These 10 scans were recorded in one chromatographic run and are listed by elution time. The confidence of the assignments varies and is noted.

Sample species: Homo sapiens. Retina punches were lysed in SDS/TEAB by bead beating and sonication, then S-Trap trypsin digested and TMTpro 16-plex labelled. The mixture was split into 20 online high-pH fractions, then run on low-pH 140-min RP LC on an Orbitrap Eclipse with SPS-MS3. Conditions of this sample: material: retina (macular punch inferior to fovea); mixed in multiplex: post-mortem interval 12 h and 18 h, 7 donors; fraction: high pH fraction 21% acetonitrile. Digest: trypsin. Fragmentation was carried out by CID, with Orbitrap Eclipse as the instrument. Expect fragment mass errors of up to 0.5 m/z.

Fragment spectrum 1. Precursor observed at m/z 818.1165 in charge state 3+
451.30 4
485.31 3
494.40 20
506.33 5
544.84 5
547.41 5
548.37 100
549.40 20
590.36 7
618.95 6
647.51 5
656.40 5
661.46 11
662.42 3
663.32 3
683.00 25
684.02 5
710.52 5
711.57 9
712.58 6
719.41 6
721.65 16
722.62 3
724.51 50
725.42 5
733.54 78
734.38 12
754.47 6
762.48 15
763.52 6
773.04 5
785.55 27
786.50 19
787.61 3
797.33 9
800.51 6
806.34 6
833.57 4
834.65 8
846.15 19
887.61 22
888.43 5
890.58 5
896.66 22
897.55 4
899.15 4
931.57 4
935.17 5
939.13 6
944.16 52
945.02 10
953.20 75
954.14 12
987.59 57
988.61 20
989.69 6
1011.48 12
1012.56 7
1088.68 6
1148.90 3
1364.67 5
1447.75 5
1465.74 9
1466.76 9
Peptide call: (+304.21)-VN(+0.98)HEPEPAGGATPGATLPK(+304.21)
Assignment confidence: 0.95
Lower-ranked matches: none in contention
Elemental formula: C96[13C]14H176N24[15N]4O34; Mass error: +0.9 ppm; Matched intensity: 81%; From protein: Myc box-dependent-interacting protein 1 (BIN1, O00499); Neutral mass: 2451.328 Da
Assigned peaks:
451.30 4 y1
485.31 3 unassigned
494.40 20 y7^2
506.33 5 b6^2
544.84 5 y8^2
547.41 5 unassigned
548.37 100 y2
549.40 20 y2+i
590.36 7 b8^2
618.95 6 b9^2
647.51 5 b10^2
656.40 5 b3
661.46 11 y3
662.42 3 y3+i
663.32 3 unassigned
683.00 25 b11^2
684.02 5 unassigned
710.52 5 unassigned
711.57 9 unassigned
712.58 6 unassigned
719.41 6 unassigned
721.65 16 y13^2
722.62 3 unassigned
724.51 50 b12-H2O^2
725.42 5 unassigned
733.54 78 b12^2
734.38 12 unassigned
754.47 6 unassigned
762.48 15 y4
763.52 6 y4+i
773.04 5 unassigned
785.55 27 b4
786.50 19 unassigned
787.61 3 unassigned
797.33 9 unassigned
800.51 6 unassigned
806.34 6 unassigned
833.57 4 y5
834.65 8 y15^2
846.15 19 b15^2
887.61 22 b16-H2O^2
888.43 5 unassigned
890.58 5 y6
896.66 22 b16^2
897.55 4 unassigned
899.15 4 y16^2
931.57 4 unassigned
935.17 5 unassigned
939.13 6 unassigned
944.16 52 b17-H2O^2
945.02 10 unassigned
953.20 75 b17^2
954.14 12 unassigned
987.59 57 y7
988.61 20 y7+i
989.69 6 unassigned
1011.48 12 b6
1012.56 7 b6+i
1088.68 6 y8
1148.90 3 unassigned
1364.67 5 b11
1447.75 5 b12-H2O
1465.74 9 b12
1466.76 9 b12+i

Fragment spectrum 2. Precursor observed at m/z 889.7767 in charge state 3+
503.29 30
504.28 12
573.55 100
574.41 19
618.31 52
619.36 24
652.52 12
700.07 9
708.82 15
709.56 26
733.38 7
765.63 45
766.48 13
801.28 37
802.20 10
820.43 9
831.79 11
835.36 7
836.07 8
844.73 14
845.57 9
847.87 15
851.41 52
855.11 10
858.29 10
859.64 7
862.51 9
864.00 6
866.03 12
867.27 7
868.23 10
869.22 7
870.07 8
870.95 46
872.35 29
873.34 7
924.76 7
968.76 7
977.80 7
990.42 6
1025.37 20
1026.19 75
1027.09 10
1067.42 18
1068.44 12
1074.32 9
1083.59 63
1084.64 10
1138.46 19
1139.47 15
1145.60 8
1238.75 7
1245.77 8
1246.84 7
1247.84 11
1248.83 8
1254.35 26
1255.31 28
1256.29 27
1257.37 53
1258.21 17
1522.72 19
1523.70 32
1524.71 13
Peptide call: (+304.21)-MVRPNQDGTLIASC(+57.02)SN(+0.98)DQTVR
Assignment confidence: 0.90
Lower-ranked matches: none in contention
Elemental formula: C102[13C]7H184N32[15N]2O39S2; Mass error: +0.2 ppm; Matched intensity: 39%; From protein: Platelet-activating factor acetylhydrolase IB subunit beta (PAFAH1B1, P43034); Neutral mass: 2666.308 Da
Assigned peaks:
503.29 30 y4
504.28 12 y4+i
573.55 100 b7^2
574.41 19 unassigned
618.31 52 y5
619.36 24 y5+i
652.52 12 b9^2
700.07 9 b10-H2O^2
708.82 15 b10^2
709.56 26 unassigned
733.38 7 unassigned
765.63 45 b11^2
766.48 13 unassigned
801.28 37 b12^2
802.20 10 unassigned
820.43 9 y7
831.79 11 unassigned
835.36 7 b13-H2O^2
836.07 8 unassigned
844.73 14 b13^2
845.57 9 unassigned
847.87 15 unassigned
851.41 52 unassigned
855.11 10 unassigned
858.29 10 unassigned
859.64 7 unassigned
862.51 9 unassigned
864.00 6 unassigned
866.03 12 unassigned
867.27 7 unassigned
868.23 10 unassigned
869.22 7 unassigned
870.07 8 unassigned
870.95 46 unassigned
872.35 29 unassigned
873.34 7 unassigned
924.76 7 b14^2
968.76 7 unassigned
977.80 7 unassigned
990.42 6 unassigned
1025.37 20 b16^2
1026.19 75 unassigned
1027.09 10 unassigned
1067.42 18 y9
1068.44 12 y9+i
1074.32 9 unassigned
1083.59 63 unassigned
1084.64 10 unassigned
1138.46 19 y10
1139.47 15 y10+i
1145.60 8 b7
1238.75 7 unassigned
1245.77 8 unassigned
1246.84 7 unassigned
1247.84 11 unassigned
1248.83 8 unassigned
1254.35 26 unassigned
1255.31 28 unassigned
1256.29 27 unassigned
1257.37 53 unassigned
1258.21 17 unassigned
1522.72 19 y14
1523.70 32 unassigned
1524.71 13 unassigned

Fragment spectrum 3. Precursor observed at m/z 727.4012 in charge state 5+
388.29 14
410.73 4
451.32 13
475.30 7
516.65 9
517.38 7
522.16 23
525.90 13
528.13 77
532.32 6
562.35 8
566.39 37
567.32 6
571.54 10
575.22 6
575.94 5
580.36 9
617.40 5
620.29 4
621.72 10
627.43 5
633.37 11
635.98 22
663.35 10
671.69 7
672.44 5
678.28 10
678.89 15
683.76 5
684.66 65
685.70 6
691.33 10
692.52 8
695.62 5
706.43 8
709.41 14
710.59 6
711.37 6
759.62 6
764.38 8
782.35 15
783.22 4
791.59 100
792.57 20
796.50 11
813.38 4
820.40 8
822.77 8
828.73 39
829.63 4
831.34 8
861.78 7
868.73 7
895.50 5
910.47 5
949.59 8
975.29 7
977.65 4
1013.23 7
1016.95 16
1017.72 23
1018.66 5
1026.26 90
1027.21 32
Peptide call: (+304.21)-EDAAEETVK(+304.21)PGPEEGTLEK(+304.21)EEK(+304.21) as its M+1 isotope
Assignment confidence: 0.99
Lower-ranked matches: none in contention
Elemental formula: C133[13C]28H263N29[15N]8O55; Matched intensity: 45%; From protein: Microtubule-associated protein 1A (MAP1A, P78559); Neutral mass: 3631.970 Da (M+1 peak)
Assigned peaks:
388.29 14 unassigned
410.73 4 unassigned
451.32 13 y1
475.30 7 unassigned
516.65 9 unassigned
517.38 7 unassigned
522.16 23 unassigned
525.90 13 unassigned
528.13 77 unassigned
532.32 6 unassigned
562.35 8 y2-H2O
566.39 37 unassigned
567.32 6 unassigned
571.54 10 y4^2
575.22 6 unassigned
575.94 5 unassigned
580.36 9 y2
617.40 5 unassigned
620.29 4 b3
621.72 10 unassigned
627.43 5 unassigned
633.37 11 y11^3
635.98 22 y5^2
663.35 10 a4
671.69 7 unassigned
672.44 5 unassigned
678.28 10 unassigned
678.89 15 unassigned
683.76 5 unassigned
684.66 65 y13^3
685.70 6 unassigned
691.33 10 b4
692.52 8 unassigned
695.62 5 unassigned
706.43 8 unassigned
709.41 14 y3
710.59 6 y3+i
711.37 6 unassigned
759.62 6 unassigned
764.38 8 unassigned
782.35 15 unassigned
783.22 4 unassigned
791.59 100 b9^2
792.57 20 unassigned
796.50 11 unassigned
813.38 4 unassigned
820.40 8 b5
822.77 8 unassigned
828.73 39 y14^3
829.63 4 unassigned
831.34 8 unassigned
861.78 7 unassigned
868.73 7 unassigned
895.50 5 unassigned
910.47 5 unassigned
949.59 8 unassigned
975.29 7 unassigned
977.65 4 y12^2
1013.23 7 unassigned
1016.95 16 unassigned
1017.72 23 unassigned
1018.66 5 unassigned
1026.26 90 y13^2
1027.21 32 unassigned

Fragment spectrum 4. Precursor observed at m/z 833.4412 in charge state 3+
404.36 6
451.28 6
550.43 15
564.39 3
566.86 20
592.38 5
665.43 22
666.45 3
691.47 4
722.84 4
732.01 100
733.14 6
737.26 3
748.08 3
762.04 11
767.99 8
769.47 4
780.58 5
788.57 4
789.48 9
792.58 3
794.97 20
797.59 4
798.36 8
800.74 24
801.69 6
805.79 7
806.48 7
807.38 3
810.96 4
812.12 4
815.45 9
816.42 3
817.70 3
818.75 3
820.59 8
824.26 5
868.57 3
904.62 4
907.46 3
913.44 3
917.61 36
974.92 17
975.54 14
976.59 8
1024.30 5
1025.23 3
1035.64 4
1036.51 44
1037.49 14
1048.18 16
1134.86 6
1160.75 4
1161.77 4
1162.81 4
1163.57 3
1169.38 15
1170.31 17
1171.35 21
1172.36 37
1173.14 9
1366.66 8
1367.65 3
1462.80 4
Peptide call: (+304.21)-VGMVETN(+0.98)SQDRPVDDVK(+304.21)
Assignment confidence: 0.98
Lower-ranked matches: none in contention
Elemental formula: C93[13C]14H178N24[15N]4O37S; Mass error: +1.5 ppm; Matched intensity: 54%; From protein: Peptidyl-prolyl cis-trans isomerase-like 1 (PPIL1, Q9Y3C6); Neutral mass: 2497.302 Da
Assigned peaks:
404.36 6 b1
451.28 6 y1
550.43 15 y2
564.39 3 a3
566.86 20 y7^2
592.38 5 b3
665.43 22 y3
666.45 3 y3+i
691.47 4 b4
722.84 4 unassigned
732.01 100 y10^2
733.14 6 unassigned
737.26 3 unassigned
748.08 3 unassigned
762.04 11 b11^2
767.99 8 unassigned
769.47 4 unassigned
780.58 5 unassigned
788.57 4 unassigned
789.48 9 y11^2
792.58 3 unassigned
794.97 20 unassigned
797.59 4 unassigned
798.36 8 unassigned
800.74 24 unassigned
801.69 6 unassigned
805.79 7 unassigned
806.48 7 unassigned
807.38 3 unassigned
810.96 4 unassigned
812.12 4 unassigned
815.45 9 unassigned
816.42 3 unassigned
817.70 3 unassigned
818.75 3 unassigned
820.59 8 b5
824.26 5 unassigned
868.57 3 unassigned
904.62 4 y13^2
907.46 3 unassigned
913.44 3 unassigned
917.61 36 b14^2
974.92 17 b15^2
975.54 14 unassigned
976.59 8 y6
1024.30 5 unassigned
1025.23 3 unassigned
1035.64 4 unassigned
1036.51 44 b7
1037.49 14 b7+i
1048.18 16 y16^2
1134.86 6 unassigned
1160.75 4 unassigned
1161.77 4 unassigned
1162.81 4 unassigned
1163.57 3 unassigned
1169.38 15 unassigned
1170.31 17 unassigned
1171.35 21 unassigned
1172.36 37 unassigned
1173.14 9 unassigned
1366.66 8 b10
1367.65 3 b10+i
1462.80 4 y10

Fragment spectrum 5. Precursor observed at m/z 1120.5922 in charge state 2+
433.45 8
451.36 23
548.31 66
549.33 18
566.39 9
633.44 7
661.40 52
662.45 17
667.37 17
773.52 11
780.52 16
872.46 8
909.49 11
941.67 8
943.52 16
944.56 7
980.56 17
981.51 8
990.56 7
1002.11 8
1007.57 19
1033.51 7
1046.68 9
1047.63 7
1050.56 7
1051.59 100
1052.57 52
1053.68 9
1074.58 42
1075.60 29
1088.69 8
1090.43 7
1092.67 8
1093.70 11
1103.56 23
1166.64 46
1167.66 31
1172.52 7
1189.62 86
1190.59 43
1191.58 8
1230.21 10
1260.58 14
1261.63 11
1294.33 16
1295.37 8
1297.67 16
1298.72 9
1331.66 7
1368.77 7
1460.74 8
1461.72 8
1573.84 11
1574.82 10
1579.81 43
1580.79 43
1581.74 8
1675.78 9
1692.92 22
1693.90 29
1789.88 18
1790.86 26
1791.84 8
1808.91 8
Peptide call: (+304.21)-QDLPNAMN(+0.98)AAEITDK(+304.21)
Assignment confidence: 0.99
Lower-ranked matches: none in contention
Elemental formula: C83[13C]14H160N20[15N]4O33S; Mass error: +2.1 ppm; Matched intensity: 80%; Neutral mass: 2239.170 Da
Assigned peaks:
433.45 8 b1 or y1-H2O
451.36 23 y1
548.31 66 b2
549.33 18 unassigned
566.39 9 y2
633.44 7 a3
661.40 52 b3
662.45 17 b3+i
667.37 17 y3
773.52 11 unassigned
780.52 16 y4
872.46 8 b5
909.49 11 y5
941.67 8 unassigned
943.52 16 b6
944.56 7 b6+i
980.56 17 y6
981.51 8 y6+i
990.56 7 unassigned
1002.11 8 unassigned
1007.57 19 unassigned
1033.51 7 y7-H2O
1046.68 9 unassigned
1047.63 7 unassigned
1050.56 7 unassigned
1051.59 100 y7
1052.57 52 y7+i
1053.68 9 unassigned
1074.58 42 b7
1075.60 29 b7+i
1088.69 8 unassigned
1090.43 7 unassigned
1092.67 8 unassigned
1093.70 11 unassigned
1103.56 23 unassigned
1166.64 46 y8
1167.66 31 y8+i
1172.52 7 b8-NH3
1189.62 86 b8
1190.59 43 b8+i
1191.58 8 unassigned
1230.21 10 unassigned
1260.58 14 b9
1261.63 11 b9+i
1294.33 16 unassigned
1295.37 8 unassigned
1297.67 16 y9
1298.72 9 y9+i
1331.66 7 b10
1368.77 7 y10
1460.74 8 b11
1461.72 8 b11+i
1573.84 11 b12
1574.82 10 b12+i
1579.81 43 y12
1580.79 43 y12+i
1581.74 8 unassigned
1675.78 9 y13-NH3
1692.92 22 y13
1693.90 29 unassigned
1789.88 18 b14
1790.86 26 y14-NH3
1791.84 8 y14-NH3+i
1808.91 8 unassigned

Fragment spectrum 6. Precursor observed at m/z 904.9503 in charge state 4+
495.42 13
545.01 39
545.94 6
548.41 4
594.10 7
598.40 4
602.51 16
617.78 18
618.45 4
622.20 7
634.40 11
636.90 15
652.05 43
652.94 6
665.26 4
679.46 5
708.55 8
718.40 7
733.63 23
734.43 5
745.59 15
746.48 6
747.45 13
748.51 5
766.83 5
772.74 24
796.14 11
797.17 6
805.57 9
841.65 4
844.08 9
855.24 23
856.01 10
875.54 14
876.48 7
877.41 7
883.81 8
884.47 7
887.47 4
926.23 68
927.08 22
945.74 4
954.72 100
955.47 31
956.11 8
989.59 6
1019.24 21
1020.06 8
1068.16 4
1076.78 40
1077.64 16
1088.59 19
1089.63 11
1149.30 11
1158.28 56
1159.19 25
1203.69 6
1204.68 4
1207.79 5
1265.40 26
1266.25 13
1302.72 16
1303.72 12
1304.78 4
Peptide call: (+304.21)-SIEIQNVDVYDEGPYTC(+57.02)SVQTDNHPK(+304.21)
Assignment confidence: 0.99
Lower-ranked matches: none in contention
Elemental formula: C144[13C]14H244N36[15N]4O54S; Mass error: +2.0 ppm; Matched intensity: 71%; From protein: Neurotrimin (NTM, Q9P121); Neutral mass: 3615.772 Da
Assigned peaks:
495.42 13 b6^2
545.01 39 b7^2
545.94 6 unassigned
548.41 4 y2
594.10 7 unassigned
598.40 4 unassigned
602.51 16 b8^2
617.78 18 y13^3
618.45 4 unassigned
622.20 7 unassigned
634.40 11 b3
636.90 15 y14^3
652.05 43 b9^2
652.94 6 unassigned
665.26 4 unassigned
679.46 5 unassigned
708.55 8 unassigned
718.40 7 unassigned
733.63 23 b10^2
734.43 5 unassigned
745.59 15 y10^2
746.48 6 unassigned
747.45 13 b4
748.51 5 b4+i
766.83 5 unassigned
772.74 24 y17^3
796.14 11 y11^2
797.17 6 unassigned
805.57 9 y18^3
841.65 4 unassigned
844.08 9 y19^3
855.24 23 unassigned
856.01 10 unassigned
875.54 14 b5
876.48 7 b5+i
877.41 7 unassigned
883.81 8 b13^2
884.47 7 unassigned
887.47 4 unassigned
926.23 68 y13^2
927.08 22 unassigned
945.74 4 unassigned
954.72 100 y14^2
955.47 31 unassigned
956.11 8 unassigned
989.59 6 b6
1019.24 21 y15^2
1020.06 8 unassigned
1068.16 4 unassigned
1076.78 40 y16^2
1077.64 16 unassigned
1088.59 19 b7
1089.63 11 b7+i
1149.30 11 unassigned
1158.28 56 y17^2
1159.19 25 unassigned
1203.69 6 b8
1204.68 4 b8+i
1207.79 5 y18^2
1265.40 26 y19^2
1266.25 13 unassigned
1302.72 16 b9
1303.72 12 b9+i
1304.78 4 unassigned

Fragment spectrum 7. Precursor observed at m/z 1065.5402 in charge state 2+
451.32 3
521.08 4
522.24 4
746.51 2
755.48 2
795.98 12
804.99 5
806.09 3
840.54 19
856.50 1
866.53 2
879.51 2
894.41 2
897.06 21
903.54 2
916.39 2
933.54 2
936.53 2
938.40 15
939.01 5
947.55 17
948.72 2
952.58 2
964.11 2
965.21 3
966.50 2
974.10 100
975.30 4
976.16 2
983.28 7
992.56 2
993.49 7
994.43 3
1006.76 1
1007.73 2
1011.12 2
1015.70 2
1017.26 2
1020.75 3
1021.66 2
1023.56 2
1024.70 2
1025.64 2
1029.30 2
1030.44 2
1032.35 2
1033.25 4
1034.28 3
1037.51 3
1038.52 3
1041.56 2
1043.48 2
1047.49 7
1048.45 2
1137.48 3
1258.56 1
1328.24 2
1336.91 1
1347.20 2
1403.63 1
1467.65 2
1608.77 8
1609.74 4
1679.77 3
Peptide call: (+304.21)-SM(+15.99)QGGLVGNDETVALTAF
Assignment confidence: 0.90
Lower-ranked matches: none in contention
Elemental formula: C85[13C]7H149N21[15N]2O32S; Mass error: +1.1 ppm; Matched intensity: 10%; Neutral mass: 2129.066 Da
Assigned peaks:
451.32 3 y4
521.08 4 unassigned
522.24 4 unassigned
746.51 2 unassigned
755.48 2 unassigned
795.98 12 unassigned
804.99 5 unassigned
806.09 3 unassigned
840.54 19 unassigned
856.50 1 unassigned
866.53 2 unassigned
879.51 2 unassigned
894.41 2 b6
897.06 21 unassigned
903.54 2 unassigned
916.39 2 unassigned
933.54 2 unassigned
936.53 2 unassigned
938.40 15 unassigned
939.01 5 unassigned
947.55 17 unassigned
948.72 2 unassigned
952.58 2 unassigned
964.11 2 unassigned
965.21 3 unassigned
966.50 2 unassigned
974.10 100 unassigned
975.30 4 unassigned
976.16 2 unassigned
983.28 7 unassigned
992.56 2 unassigned
993.49 7 b7
994.43 3 b7+i
1006.76 1 unassigned
1007.73 2 unassigned
1011.12 2 unassigned
1015.70 2 unassigned
1017.26 2 unassigned
1020.75 3 unassigned
1021.66 2 unassigned
1023.56 2 unassigned
1024.70 2 unassigned
1025.64 2 unassigned
1029.30 2 unassigned
1030.44 2 unassigned
1032.35 2 unassigned
1033.25 4 unassigned
1034.28 3 unassigned
1037.51 3 unassigned
1038.52 3 unassigned
1041.56 2 unassigned
1043.48 2 unassigned
1047.49 7 unassigned
1048.45 2 unassigned
1137.48 3 y11
1258.56 1 unassigned
1328.24 2 unassigned
1336.91 1 unassigned
1347.20 2 unassigned
1403.63 1 unassigned
1467.65 2 unassigned
1608.77 8 b13
1609.74 4 b13+i
1679.77 3 b14

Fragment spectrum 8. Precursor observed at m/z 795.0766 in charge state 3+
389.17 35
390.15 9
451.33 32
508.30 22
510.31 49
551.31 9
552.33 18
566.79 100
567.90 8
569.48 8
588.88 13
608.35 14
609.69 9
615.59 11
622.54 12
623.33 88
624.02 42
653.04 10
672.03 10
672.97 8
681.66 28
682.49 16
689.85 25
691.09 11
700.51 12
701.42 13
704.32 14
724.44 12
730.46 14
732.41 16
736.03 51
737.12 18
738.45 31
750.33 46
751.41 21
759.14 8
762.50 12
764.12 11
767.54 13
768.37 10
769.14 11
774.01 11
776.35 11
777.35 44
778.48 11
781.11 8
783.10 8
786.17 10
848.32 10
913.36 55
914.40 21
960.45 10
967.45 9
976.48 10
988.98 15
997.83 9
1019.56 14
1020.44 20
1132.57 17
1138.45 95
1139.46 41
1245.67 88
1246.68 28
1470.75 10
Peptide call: (+304.21)-QEN(+0.98)GTLALLPGAPDPSQPLC(+57.02)
Assignment confidence: 0.75
Lower-ranked matches: (+304.21)-Q(+0.98)ENGTLALLPGAPDPSQPLC(+57.02), 0.05
Localization is not certain.
Neutral mass: 2382.208 Da
Assigned peaks (best match):
389.17 35 y3
390.15 9 y3+i
451.33 32 unassigned
508.30 22 unassigned
510.31 49 b7^2
551.31 9 unassigned
552.33 18 unassigned
566.79 100 b8^2
567.90 8 unassigned
569.48 8 unassigned
588.88 13 unassigned
608.35 14 unassigned
609.69 9 unassigned
615.59 11 unassigned
622.54 12 unassigned
623.33 88 unassigned
624.02 42 unassigned
653.04 10 unassigned
672.03 10 b10^2
672.97 8 unassigned
681.66 28 unassigned
682.49 16 unassigned
689.85 25 unassigned
691.09 11 unassigned
700.51 12 b11^2
701.42 13 y6
704.32 14 unassigned
724.44 12 unassigned
730.46 14 unassigned
732.41 16 unassigned
736.03 51 b12^2
737.12 18 unassigned
738.45 31 unassigned
750.33 46 unassigned
751.41 21 unassigned
759.14 8 unassigned
762.50 12 unassigned
764.12 11 unassigned
767.54 13 unassigned
768.37 10 unassigned
769.14 11 unassigned
774.01 11 unassigned
776.35 11 unassigned
777.35 44 unassigned
778.48 11 unassigned
781.11 8 unassigned
783.10 8 unassigned
786.17 10 unassigned
848.32 10 unassigned
913.36 55 y8
914.40 21 y8+i
960.45 10 unassigned
967.45 9 unassigned
976.48 10 unassigned
988.98 15 b17-H2O^2
997.83 9 b17^2
1019.56 14 b7
1020.44 20 unassigned
1132.57 17 b8
1138.45 95 y11
1139.46 41 y11+i
1245.67 88 b9
1246.68 28 b9+i
1470.75 10 b12

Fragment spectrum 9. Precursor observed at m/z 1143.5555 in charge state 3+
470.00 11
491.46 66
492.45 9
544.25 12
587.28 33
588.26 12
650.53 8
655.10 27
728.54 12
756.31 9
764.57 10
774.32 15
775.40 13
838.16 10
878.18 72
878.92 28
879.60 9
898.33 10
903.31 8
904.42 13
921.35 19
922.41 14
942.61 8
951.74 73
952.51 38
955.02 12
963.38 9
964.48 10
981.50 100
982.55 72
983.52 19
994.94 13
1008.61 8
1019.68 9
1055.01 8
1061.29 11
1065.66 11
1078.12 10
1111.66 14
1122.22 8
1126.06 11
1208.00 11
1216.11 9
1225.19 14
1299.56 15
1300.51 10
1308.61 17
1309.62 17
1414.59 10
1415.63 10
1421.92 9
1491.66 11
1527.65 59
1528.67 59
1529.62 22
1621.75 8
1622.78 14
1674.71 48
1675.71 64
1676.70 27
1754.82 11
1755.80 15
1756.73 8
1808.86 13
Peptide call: (+304.21)-TSFDQDSDVDIFPSDFPTEPPSLPR(+0.98)TGR
Assignment confidence: 0.30
Lower-ranked matches: (+304.21)-TSFDQDSDVDIFPSDFPTEPPSLPRTGR(+0.98), 0.05
Localization is not certain.
Neutral mass: 3427.645 Da
Assigned peaks (best match):
470.00 11 unassigned
491.46 66 y9^2
492.45 9 unassigned
544.25 12 unassigned
587.28 33 y5
588.26 12 y5+i
650.53 8 b9^2
655.10 27 y12^2
728.54 12 y13^2
756.31 9 unassigned
764.57 10 unassigned
774.32 15 unassigned
775.40 13 unassigned
838.16 10 unassigned
878.18 72 y16^2
878.92 28 unassigned
879.60 9 unassigned
898.33 10 unassigned
903.31 8 unassigned
904.42 13 unassigned
921.35 19 unassigned
922.41 14 unassigned
942.61 8 y17-H2O^2
951.74 73 y17^2
952.51 38 unassigned
955.02 12 unassigned
963.38 9 unassigned
964.48 10 y9-NH3
981.50 100 y9
982.55 72 y9+i
983.52 19 unassigned
994.94 13 unassigned
1008.61 8 unassigned
1019.68 9 unassigned
1055.01 8 unassigned
1061.29 11 b16^2
1065.66 11 y19^2
1078.12 10 unassigned
1111.66 14 unassigned
1122.22 8 unassigned
1126.06 11 unassigned
1208.00 11 unassigned
1216.11 9 y22^2
1225.19 14 unassigned
1299.56 15 b9
1300.51 10 b9+i
1308.61 17 y12
1309.62 17 y12+i
1414.59 10 b10
1415.63 10 b10+i
1421.92 9 b23^2
1491.66 11 unassigned
1527.65 59 b11
1528.67 59 b11+i
1529.62 22 unassigned
1621.75 8 unassigned
1622.78 14 unassigned
1674.71 48 b12
1675.71 64 unassigned
1676.70 27 unassigned
1754.82 11 y16
1755.80 15 unassigned
1756.73 8 unassigned
1808.86 13 unassigned

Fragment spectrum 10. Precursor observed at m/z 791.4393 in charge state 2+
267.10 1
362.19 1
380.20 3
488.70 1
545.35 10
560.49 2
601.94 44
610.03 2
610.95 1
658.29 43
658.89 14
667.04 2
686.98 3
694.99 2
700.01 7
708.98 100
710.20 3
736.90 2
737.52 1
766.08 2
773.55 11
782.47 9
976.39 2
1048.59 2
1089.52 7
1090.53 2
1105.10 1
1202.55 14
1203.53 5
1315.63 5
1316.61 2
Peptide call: (+304.21)-ELANDELILTF
Assignment confidence: 0.90
Lower-ranked matches: none in contention
Elemental formula: C66[13C]7H117N13[15N]2O23; Mass error: +1.1 ppm; Matched intensity: 17%; From protein: Cellular retinoic acid-binding protein 1 (CRABP1, P29762); Neutral mass: 1580.864 Da
Assigned peaks:
267.10 1 y2
362.19 1 unassigned
380.20 3 y3
488.70 1 unassigned
545.35 10 unassigned
560.49 2 unassigned
601.94 44 unassigned
610.03 2 unassigned
610.95 1 unassigned
658.29 43 unassigned
658.89 14 unassigned
667.04 2 unassigned
686.98 3 unassigned
694.99 2 unassigned
700.01 7 unassigned
708.98 100 unassigned
710.20 3 unassigned
736.90 2 unassigned
737.52 1 unassigned
766.08 2 unassigned
773.55 11 unassigned
782.47 9 p-H2O^2
976.39 2 b6
1048.59 2 unassigned
1089.52 7 b7
1090.53 2 b7+i
1105.10 1 unassigned
1202.55 14 b8
1203.53 5 b8+i
1315.63 5 b9
1316.61 2 b9+i